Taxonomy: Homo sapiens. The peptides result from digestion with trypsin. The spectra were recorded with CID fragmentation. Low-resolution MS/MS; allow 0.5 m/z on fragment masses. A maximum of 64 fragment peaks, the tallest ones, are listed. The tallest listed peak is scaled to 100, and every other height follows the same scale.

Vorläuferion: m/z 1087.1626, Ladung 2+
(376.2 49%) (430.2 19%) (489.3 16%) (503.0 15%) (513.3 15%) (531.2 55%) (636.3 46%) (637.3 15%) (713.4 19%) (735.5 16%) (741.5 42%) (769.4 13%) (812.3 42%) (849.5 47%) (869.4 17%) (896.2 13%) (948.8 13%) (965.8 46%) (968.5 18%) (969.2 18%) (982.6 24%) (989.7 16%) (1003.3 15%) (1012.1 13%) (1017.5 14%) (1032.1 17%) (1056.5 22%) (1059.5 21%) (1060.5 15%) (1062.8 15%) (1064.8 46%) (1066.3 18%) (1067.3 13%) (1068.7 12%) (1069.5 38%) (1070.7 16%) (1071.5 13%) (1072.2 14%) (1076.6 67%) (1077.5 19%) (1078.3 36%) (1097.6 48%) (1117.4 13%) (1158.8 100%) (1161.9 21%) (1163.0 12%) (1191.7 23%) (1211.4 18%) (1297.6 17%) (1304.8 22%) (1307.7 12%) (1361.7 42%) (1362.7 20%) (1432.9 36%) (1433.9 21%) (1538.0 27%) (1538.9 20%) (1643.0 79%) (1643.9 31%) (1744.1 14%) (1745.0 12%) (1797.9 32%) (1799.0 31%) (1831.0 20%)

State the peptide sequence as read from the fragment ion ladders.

Precursor: m/z 1087.1626; charge: 2+; neutral mass: 2172.311 Da.

y ladder, read from the C-terminal end, beginning with water plus a proton (19.018):
y1 376.2: +357.2 = K(+229.16)
y2 489.3: +113.1 = L/I
y3 636.3: +147.0 = F
y4 735.5: +99.2 = V
y5 849.5: +114.0 = N
y7 1076.6: +227.1 = a gap, perhaps A + R, or L/I + N, or Q + V
y8 1191.7: +115.1 = D
y9 1304.8: +113.1 = L/I
y10 1361.7: +56.9 = G
y11 1432.9: +71.2 = A
y13 1643.0: +210.1 = a gap, perhaps L/I + P
y14 1744.1: +101.1 = T
y15 1831.0: +86.9 = S
Between the last y ion and the whole peptide (MH+): 342.3 = L/I with the terminal +229.16

The b ladder begins at 1.007 (a proton) and is read from the N-terminus:
b2 430.2: +429.2 = a gap, perhaps A + E, or L/I + S, or T + V, after taking off the terminal +229.16
b3 531.2: +101.0 = T
b5 741.5: +210.3 = a gap, perhaps L/I + P
b6 812.3: +70.8 = A
b7 869.4: +57.1 = G
b8 982.6: +113.2 = L/I
b9 1097.6: +115.0 = D
b10 1211.4: +113.8 = N
b ion 1538.0: +326.6 = possibly Y + Y
b ion 1797.9: +259.9 = a gap, perhaps E + M, or F + L/I, or L/I + M(+15.99), or P + Y
Remainder from the last b ion to MH+ minus water: 357.4 = K(+229.16)

Across the two ladders, b 1211.4 to the complement of y 849.5: 113.4 = L/I

Result: [TMT6plex]-LST[210.3]AGLDNLNVFLK[TMT6plex], incomplete where a mass is shown. Each L may be isoleucine.

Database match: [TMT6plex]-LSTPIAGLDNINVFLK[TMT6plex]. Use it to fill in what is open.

PI accounts for the 210.3 gap (calc. 210.137).
The whole peptide comes to 2172.292 Da, against 2172.311 measured.

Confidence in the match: 90%
Fragment annotation: 376.2 [y1+]; 489.3 [y2+]; 636.3 [y3+]; 735.5 [y4+]; 849.5 [y5+]; 1076.6 [y7+]; 1191.7 [y8+]; 1304.8 [y9+]; 1361.7 [y10+]; 1432.9 [y11+]; 1643.0 [y13+]; 1744.1 [y14+]; 1831.0 [y15+]; 430.2 [b2+]; 531.2 [b3+]; 741.5 [b5+]; 812.3 [b6+]; 869.4 [b7+]; 982.6 [b8+]; 1097.6 [b9+]; 1211.4 [b10+]; 1538.0 [b13+]; 1797.9 [b15+]; 513.3 [b3-H2O+]; 1307.7 [b11-NH3+]; 713.4 [a5+]; 1078.3 [precursor-H2O++]; 637.3 [y3+ isotope]; 1077.5 [y7+ isotope]; 1362.7 [y10+ isotope]; 1433.9 [y11+ isotope]; 1538.9 [b13+ isotope]; 1643.9 [y13+ isotope]; 1745.0 [y14+ isotope]; 1799.0 [b15+ isotope]